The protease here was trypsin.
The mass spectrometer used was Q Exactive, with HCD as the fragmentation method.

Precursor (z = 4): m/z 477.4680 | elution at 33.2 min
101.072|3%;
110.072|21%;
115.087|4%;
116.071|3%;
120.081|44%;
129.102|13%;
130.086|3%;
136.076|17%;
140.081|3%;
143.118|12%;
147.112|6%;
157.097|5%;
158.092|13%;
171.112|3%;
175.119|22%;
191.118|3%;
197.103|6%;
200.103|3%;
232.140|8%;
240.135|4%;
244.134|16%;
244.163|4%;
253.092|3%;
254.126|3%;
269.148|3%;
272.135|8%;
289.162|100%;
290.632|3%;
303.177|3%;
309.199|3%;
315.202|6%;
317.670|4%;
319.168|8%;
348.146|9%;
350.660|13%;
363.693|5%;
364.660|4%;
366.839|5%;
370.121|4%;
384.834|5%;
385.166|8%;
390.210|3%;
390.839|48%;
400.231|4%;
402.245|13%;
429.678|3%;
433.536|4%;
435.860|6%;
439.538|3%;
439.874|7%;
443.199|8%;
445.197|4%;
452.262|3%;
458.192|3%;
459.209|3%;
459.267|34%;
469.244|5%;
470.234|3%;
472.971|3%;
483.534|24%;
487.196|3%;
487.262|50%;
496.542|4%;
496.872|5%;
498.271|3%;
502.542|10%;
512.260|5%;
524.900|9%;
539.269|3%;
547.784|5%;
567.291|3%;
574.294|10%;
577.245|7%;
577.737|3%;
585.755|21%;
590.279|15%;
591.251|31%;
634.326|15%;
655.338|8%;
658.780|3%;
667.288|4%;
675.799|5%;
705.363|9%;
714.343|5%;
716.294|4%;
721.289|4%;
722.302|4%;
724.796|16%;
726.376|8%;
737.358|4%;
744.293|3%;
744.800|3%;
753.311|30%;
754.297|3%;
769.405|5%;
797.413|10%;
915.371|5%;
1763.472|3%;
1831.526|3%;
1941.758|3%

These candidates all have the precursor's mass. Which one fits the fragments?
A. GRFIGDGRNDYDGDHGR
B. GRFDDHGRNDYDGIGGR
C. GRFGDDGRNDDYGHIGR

GRFDDHGRNDYDGIGGR, listed as B.

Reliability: 0.99
Annotation: 110.07 (imm(H)), 120.08 (imm(F)), 136.08 (imm(Y)), 143.12 (int GI-CO), 158.09 (y1-NH3), 171.11 (int GI), 175.12 (y1), 197.10 (b2-NH3), 232.14 (y2), 253.09 (int DH), 272.14 (y3-NH3), 289.16 (y3), 364.66 (b6^2), 390.84 (b10^3), 402.25 (y4), 439.54 (y12^3), 443.20 (int GRND), 445.20 (b11^3), 459.27 (y5), 472.97 (parent-H2O^4), 483.53 (b12^3), 502.54 (b13^3), 574.29 (y6), 577.25 (b10-NH3^2), 585.76 (b10^2), 590.28 (y11^2), 591.25 (b5), 667.29 (b11^2), 716.29 (b12-NH3^2), 724.80 (b12^2), 737.36 (y7), 744.80 (b13-NH3^2), 753.31 (b13^2)